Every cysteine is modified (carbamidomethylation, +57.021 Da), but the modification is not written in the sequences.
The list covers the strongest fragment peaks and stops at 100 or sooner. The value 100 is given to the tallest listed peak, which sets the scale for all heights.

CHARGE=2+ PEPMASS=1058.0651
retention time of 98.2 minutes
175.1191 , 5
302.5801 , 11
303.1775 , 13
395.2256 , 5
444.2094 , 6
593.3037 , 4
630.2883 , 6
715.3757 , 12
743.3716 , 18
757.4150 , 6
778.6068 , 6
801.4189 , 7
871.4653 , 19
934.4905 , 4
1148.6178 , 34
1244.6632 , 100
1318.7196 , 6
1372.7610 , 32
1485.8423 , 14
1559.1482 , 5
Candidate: KAEDWLKPNVVLEAFEAR
Confidence: high, 90%
Modified residues: none
Calculated monoisotopic mass: 2114.1160 Da
Precursor error: -0.2 ppm
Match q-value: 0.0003
Precursor neutral mass: 2114.116 Da
Marked peaks: 175.1191 [y1], 444.2094 [b4], 593.3037 [y5], 630.2883 [b5], 715.3757 [a6], 743.3716 [b6], 871.4653 [b7], 934.4905 [y8], 1244.6632 [y11], 1372.7610 [y12], 1485.8423 [y13]

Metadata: Origin (species): Cajanus cajan. Sample details: material: leaf. The enzyme used for digestion was trypsin. Mass spectrometer: Q Exactive HF.